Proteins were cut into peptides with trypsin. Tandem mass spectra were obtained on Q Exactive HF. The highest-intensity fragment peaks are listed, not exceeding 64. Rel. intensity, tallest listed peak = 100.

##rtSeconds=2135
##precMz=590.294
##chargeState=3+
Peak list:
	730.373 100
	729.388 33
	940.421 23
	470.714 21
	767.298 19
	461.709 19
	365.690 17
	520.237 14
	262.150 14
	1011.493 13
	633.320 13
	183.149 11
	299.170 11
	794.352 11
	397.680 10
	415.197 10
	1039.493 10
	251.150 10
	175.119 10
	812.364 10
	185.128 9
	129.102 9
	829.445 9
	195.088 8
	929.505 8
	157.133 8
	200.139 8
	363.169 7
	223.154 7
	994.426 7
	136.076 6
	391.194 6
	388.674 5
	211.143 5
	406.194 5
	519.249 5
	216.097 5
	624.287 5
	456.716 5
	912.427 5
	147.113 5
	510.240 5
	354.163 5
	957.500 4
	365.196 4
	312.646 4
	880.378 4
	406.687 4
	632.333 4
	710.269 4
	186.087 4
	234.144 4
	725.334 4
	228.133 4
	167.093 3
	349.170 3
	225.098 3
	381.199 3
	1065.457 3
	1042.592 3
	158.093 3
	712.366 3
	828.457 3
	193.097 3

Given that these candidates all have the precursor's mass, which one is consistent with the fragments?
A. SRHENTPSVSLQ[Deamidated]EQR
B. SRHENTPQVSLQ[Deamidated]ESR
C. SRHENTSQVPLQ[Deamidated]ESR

Option: C; peptide: SRHENTSQVPLQ[Deamidated]ESR. Matched b and y ions per candidate: 7 for A, 11 for B and 20 for C.

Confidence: probable, 95%
Peak labels: 158.093 -> y1-NH3; 175.119 -> y1; 183.149 -> int(PL-CO); 200.139 -> int(QV-CO); 211.143 -> int(PL); 216.097 -> int(NT); 228.133 -> int(QV); 262.150 -> y2; 312.646 -> b5++; 354.163 -> b6-H2O++; 363.169 -> b6++; 365.690 -> y6++; 381.199 -> b3; 391.194 -> y3; 397.680 -> b7-H2O++; 406.687 -> b7++; 461.709 -> b8-H2O++; 470.714 -> b8++; 510.240 -> b4; 520.237 -> y4; 624.287 -> b5; 633.320 -> y5; 712.366 -> y6-H2O; 725.334 -> b6; 730.373 -> y6; 794.352 -> b7-H2O; 812.364 -> b7; 829.445 -> y7; 912.427 -> a8; 940.421 -> b8; 957.500 -> y8; 1011.493 -> a9; 1039.493 -> b9